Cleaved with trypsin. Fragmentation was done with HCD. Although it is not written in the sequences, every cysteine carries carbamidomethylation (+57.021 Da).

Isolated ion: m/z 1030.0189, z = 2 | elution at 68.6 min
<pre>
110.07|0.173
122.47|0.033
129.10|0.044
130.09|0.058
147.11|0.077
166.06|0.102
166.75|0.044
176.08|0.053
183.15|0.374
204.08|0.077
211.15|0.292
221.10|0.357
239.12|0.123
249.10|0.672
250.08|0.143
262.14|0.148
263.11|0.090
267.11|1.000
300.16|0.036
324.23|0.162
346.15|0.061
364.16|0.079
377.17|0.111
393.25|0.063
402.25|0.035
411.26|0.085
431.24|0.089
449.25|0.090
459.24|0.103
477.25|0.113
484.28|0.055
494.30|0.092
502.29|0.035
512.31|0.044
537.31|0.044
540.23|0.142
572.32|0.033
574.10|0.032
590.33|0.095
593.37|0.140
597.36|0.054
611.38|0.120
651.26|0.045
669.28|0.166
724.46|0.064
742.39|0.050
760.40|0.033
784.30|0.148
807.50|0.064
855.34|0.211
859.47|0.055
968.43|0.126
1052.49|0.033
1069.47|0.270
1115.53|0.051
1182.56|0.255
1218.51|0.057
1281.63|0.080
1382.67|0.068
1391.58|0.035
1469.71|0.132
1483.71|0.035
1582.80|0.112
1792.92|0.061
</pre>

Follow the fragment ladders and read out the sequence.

Charge 2+ and m/z 1030.0189 put the neutral mass of the precursor at 2058.023 Da.

Start at 19.018 (water plus a proton) and follow the y series from the C-terminus:
y1 147.11: +128.09 = K
y2 262.14: +115.03 = D
y3 377.17: +115.03 = D
y4 540.23: +163.06 = Y
y5 669.28: +129.05 = E
y6 784.30: +115.02 = D
y7 855.34: +71.04 = A
y8 968.43: +113.09 = L/I
y9 1069.47: +101.04 = T
y10 1182.56: +113.09 = L/I
y11 1281.63: +99.07 = V
y12 1382.67: +101.04 = T
y13 1469.71: +87.04 = S
y14 1582.80: +113.09 = L/I
y16 1792.92: +210.12 = a gap that fits L/I + P (order open)
Difference between MH+ and the last y ion: 266.11 = a gap that fits E + H (order open)

b ions in order from the N-terminus, measured from a proton (1.007):
b2 267.11: +266.10 = a gap that fits E + H (order open)
b3 364.16: +97.05 = P
b4 477.25: +113.09 = L/I
b5 590.33: +113.08 = L/I

The steps fix [gap 266.10]PLLSTVLTLADEYDDK, where a mass stands for residues that they leave open. L is written for L/I.

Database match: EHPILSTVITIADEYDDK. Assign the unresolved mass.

266.10 Da is EH, whose residues add up to 266.102.
The whole peptide comes to 2058.016 Da, against 2058.023 measured.

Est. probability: 99%
Labelled peaks:
ion	m/z
imm. H	110.07
y_1-H2O	129.10
y_1-NH3	130.09
y_1	147.11
internal PI-CO	183.15
internal PI	211.15
a_2	239.12
b_2-H2O	249.10
y_2	262.14
b_2	267.11
internal IAD	300.16
internal PIL	324.23
b_3-H2O	346.15
b_3	364.16
y_3	377.17
internal PILS	411.26
a_4	449.25
b_4-H2O	459.24
b_4	477.25
internal PILST	512.31
b_10-H2O++	537.31
y_4	540.23
b_5-H2O	572.32
b_5	590.33
internal PILSTV	611.38
y_5-H2O	651.26
y_5	669.28
b_14++	760.40
y_6	784.30
y_7	855.34
b_8-H2O	859.47
y_8	968.43
y_9	1069.47
y_10	1182.56
y_11	1281.63
y_12	1382.67
y_13	1469.71
y_14	1582.80
y_16	1792.92